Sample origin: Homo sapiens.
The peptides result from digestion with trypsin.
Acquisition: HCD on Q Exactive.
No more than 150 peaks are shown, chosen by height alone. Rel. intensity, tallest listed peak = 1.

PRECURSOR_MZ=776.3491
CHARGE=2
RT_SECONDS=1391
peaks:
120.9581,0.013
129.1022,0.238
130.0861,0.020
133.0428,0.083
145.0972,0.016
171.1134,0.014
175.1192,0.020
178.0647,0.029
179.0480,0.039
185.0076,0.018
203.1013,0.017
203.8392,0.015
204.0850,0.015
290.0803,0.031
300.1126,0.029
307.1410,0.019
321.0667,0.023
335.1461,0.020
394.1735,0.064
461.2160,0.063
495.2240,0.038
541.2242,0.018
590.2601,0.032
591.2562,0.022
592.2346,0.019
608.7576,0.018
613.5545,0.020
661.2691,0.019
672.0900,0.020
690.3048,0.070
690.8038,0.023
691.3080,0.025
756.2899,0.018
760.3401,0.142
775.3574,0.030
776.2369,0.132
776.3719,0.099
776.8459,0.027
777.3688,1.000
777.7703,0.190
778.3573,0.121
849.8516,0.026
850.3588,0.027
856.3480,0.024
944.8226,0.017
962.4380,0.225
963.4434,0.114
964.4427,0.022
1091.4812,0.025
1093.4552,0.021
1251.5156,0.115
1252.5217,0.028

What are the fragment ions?
y1-H2O (129.1022); y8 (962.4380); y6-H2O (760.3401); y6 (778.3573); y10 (1251.5156); y8 iso1 (963.4434); immonium C(cam) (133.0428); y11++ (690.3048); y3 (394.1735); b4 (461.2160); y4 (495.2240); b5 (590.2601); int C[Carbamidomethyl]E (290.0803); y10 iso1 (1252.5217); y11++ iso2 (691.3080); y9 (1091.4812); y11++ iso1 (690.8038); y8 iso2 (964.4427); y1-NH3 (130.0861); y2 (307.1410); a2 (145.0972)

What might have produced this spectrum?
ATKC[Carbamidomethyl]EPSPWTSC[Carbamidomethyl]K (prob. 99%)